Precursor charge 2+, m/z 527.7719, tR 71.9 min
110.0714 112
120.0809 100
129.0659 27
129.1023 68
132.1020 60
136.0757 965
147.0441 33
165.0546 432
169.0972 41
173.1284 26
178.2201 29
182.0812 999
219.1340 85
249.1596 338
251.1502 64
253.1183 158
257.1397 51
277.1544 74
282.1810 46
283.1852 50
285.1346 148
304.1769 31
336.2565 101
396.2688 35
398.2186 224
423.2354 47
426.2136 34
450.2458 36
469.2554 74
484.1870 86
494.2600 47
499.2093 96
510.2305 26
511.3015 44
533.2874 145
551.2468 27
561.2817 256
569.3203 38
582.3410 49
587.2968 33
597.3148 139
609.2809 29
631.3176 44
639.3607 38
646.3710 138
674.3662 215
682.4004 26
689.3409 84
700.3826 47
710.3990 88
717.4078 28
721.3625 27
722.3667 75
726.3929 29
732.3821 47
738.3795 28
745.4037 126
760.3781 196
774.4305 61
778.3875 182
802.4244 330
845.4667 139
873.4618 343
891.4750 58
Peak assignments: y1 (182.08); immonium Y (136.08); b8 (873.46); a2 (249.16); b7 (802.42); b4 (561.28); internal-LFH (398.22); b5 (674.37); y7 (778.39); y2 (253.12); internal-FH (285.13); a4 (533.29); a8 (845.47); a5 (646.37); b6 (745.40); immonium H (110.07); immonium F (120.08); b2 (277.15); internal-FHIA (469.26); internal-HI (251.15); a7 (774.43); y8 (891.48); internal-FH-28 (257.14); y5 (494.26); y6 (631.32); internal-LFHI (511.30); a6 (717.41); internal-AG (129.07)
Candidate: YLFHIAGAY
Assignment confidence: 0.99
Other possibilities: -
Chemical formula: C53H71N11O12; Precursor error: +0.8 ppm; Explained intensity: 70%; Residues the ladder does not order: none

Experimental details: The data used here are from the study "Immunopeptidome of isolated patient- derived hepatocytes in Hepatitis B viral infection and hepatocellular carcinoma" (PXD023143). The specimen is from Homo sapiens. Sample details: extract: HLA-I bound peptides (immunoprecipitation). These peptides were analyzed without prior protease digestion. The instrument was Orbitrap Fusion Lumos, and the fragmentation method was HCD.